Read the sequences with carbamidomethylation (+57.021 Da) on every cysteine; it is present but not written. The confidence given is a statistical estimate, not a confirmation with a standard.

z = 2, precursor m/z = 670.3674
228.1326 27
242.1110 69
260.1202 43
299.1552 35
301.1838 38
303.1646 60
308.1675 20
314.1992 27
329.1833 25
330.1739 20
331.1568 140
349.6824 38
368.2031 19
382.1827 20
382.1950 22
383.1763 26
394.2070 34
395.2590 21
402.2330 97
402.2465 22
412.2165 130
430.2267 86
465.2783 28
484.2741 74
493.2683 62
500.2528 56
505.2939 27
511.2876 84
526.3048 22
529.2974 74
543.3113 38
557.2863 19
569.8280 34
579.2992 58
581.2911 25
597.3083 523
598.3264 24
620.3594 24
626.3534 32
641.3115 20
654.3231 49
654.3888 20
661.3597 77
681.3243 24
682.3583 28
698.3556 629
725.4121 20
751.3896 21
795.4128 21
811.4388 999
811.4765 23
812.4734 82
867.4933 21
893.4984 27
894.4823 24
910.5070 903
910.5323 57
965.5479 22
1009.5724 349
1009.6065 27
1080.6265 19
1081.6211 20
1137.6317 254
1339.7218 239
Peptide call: TTGAVVLTPTHSR
P(correct): 99%
Modifications: none
Monoisotopic mass: 1338.7256 Da
Backbone bonds with an ion: 8 of 12
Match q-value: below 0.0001
Source protein: Fibronectin (fn1b, A0A8C9ZX75)
Precursor neutral mass: 1338.720 Da
Peaks accounted for:
500.2528,y4
597.3083,y5
698.3556,y6
349.6824,y6(2+)
811.4388,y7
910.5070,y8
1009.5724,y9
505.2939,y9(2+)
1080.6265,y10
1137.6317,y11
260.1202,b3
331.1568,b4
430.2267,b5
529.2974,b6
382.1827,y3-NH3
579.2992,y5-H2O
681.3243,y6-NH3
242.1110,b3-H2O
412.2165,b5-H2O
511.2876,b6-H2O
725.4121,b8-H2O
303.1646,a4
402.2330,a5
661.3597,p-H2O(2+)
1339.7218,p
228.1326,internal GAV
329.1833,internal TGAV
1081.6211,y10 M+1

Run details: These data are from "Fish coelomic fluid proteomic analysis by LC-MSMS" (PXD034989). Peptides were produced with trypsin as the protease. Acquired on timsTOF Pro.